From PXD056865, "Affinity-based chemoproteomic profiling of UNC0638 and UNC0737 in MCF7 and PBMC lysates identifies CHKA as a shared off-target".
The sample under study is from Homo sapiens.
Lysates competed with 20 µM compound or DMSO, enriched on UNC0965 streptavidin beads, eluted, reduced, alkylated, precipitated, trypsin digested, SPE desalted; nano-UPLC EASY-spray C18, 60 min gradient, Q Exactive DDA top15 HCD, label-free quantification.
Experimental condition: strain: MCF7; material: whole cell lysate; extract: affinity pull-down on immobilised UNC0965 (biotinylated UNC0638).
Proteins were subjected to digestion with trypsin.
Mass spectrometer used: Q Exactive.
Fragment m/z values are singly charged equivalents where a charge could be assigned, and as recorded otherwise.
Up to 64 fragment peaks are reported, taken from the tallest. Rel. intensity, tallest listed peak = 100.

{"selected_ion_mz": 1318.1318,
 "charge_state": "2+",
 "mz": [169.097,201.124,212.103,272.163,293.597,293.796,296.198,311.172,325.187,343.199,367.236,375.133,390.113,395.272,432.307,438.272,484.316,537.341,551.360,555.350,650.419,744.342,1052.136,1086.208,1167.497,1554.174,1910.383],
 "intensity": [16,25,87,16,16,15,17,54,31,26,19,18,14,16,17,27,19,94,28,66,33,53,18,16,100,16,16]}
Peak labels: {"y(10)": 1167.497, "b(5)": 484.316, "b(6) +A": 555.350, "b(3)-18": 296.198, "b(4)-18": 395.272, "b(6)-18": 537.341, "b(7)-18": 650.419, "int(TVA)": 272.163, "int(PNV)": 311.172, "int(TVAA)": 343.199, "int(NME)": 375.133}
Proposed sequence: IVTVAAISQDSNPATPNVSTNMEEF, uncertain, 60%